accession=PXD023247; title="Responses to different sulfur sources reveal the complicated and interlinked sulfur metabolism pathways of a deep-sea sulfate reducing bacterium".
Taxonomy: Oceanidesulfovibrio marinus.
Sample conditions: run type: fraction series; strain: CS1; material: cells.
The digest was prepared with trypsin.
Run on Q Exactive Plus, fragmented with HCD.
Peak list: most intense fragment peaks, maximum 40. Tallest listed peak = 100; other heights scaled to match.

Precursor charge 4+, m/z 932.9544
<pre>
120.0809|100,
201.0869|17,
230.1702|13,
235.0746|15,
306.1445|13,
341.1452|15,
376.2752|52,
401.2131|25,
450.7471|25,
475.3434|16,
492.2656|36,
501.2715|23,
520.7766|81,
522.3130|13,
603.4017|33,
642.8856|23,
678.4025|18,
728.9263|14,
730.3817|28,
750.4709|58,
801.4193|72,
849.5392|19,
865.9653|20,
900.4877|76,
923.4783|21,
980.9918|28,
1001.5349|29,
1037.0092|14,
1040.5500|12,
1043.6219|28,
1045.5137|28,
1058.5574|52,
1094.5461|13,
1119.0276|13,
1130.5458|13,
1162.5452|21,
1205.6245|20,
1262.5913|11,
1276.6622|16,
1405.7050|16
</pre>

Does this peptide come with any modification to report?
Yes, report a TMT 6/10/11-plex tag on the N-terminus, oxidation on M13, carbamidomethylation on C17 and a TMT 6/10/11-plex tag on K31.

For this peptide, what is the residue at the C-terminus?
It is lysine (K).

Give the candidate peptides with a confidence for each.
[TMT6plex]-ELEEAVTGFAESM[Oxidation]EDDC[Carbamidomethyl]NTAGAIGHVFGAVK[TMT6plex] (confident, 99%)

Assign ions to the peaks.
imm(F) (120.08) | int. EA (201.09) | whole tag (230.17) | int. SM[Oxidation] (235.07) | int. TGF (306.14) | y1 (376.28) | y2 (475.34) | y8^2 (522.31) | y4 (603.40) | y11^2 (642.89) | y12^2 (678.40) | y13^2 (728.93) | b4 (730.38) | y5 (750.47) | b5 (801.42) | y6 (849.54) | y15^2 (865.97) | b6 (900.49) | y16^2 (923.48) | y17^2 (980.99) | b7 (1001.53) | b8-18 (1040.55) | y8 (1043.62) | y18^2 (1045.51) | b8 (1058.56) | y19^2 (1119.03) | y20-64^2 (1130.55) | y20^2 (1162.55) | b9 (1205.62) | y22^2 (1262.59) | b10 (1276.66) | b11 (1405.71)

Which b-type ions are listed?
b4, b5, b6, b7, b8, b9, b10 and b11.